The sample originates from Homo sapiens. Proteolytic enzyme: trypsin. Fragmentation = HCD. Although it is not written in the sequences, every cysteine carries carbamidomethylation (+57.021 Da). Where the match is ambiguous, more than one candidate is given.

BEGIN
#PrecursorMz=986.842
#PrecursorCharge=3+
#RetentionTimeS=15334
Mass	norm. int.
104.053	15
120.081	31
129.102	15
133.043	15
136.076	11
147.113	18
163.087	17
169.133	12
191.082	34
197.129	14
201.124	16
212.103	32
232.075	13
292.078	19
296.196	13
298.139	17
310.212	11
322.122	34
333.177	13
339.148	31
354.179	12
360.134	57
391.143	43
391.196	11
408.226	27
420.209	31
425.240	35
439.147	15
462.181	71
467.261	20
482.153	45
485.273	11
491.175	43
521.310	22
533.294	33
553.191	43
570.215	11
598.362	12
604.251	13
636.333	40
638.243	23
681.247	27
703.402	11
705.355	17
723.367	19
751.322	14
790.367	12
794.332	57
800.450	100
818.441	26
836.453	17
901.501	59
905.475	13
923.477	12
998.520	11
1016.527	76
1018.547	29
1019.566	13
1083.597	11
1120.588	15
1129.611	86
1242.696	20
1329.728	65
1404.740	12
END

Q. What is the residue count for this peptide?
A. 27 residues.

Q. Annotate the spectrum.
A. 104.053 immonium M; 120.081 immonium F; 129.102 y1-H2O; 133.043 immonium C(cam); 147.113 y1; 163.087 a1; 169.133 int PV-CO; 191.082 b1; 197.129 int PV; 201.124 int SI; 212.103 int PN; 232.075 int CA; 292.078 int MC; 310.212 int PVL; 322.122 b2; 333.177 y3; 360.134 int CAQ; 408.226 int PNPV; 420.209 y4; 425.240 int PVLD; 482.153 b3; 491.175 int MCAQ; 521.310 int PNPVL; 533.294 y5; 553.191 b4; 636.333 int PNPVLD; 681.247 b5; 703.402 y7; 794.332 b6; 800.450 y8; 901.501 y9; 923.477 y26^3; 998.520 y10-H2O; 1016.527 y10; 1129.611 y11; 1242.696 y12; 1329.728 y13

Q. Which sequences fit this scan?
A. [Carbamyl]-FMCAQLPNPVLDSISIIDTPGILSGEK
Match probability: 0.99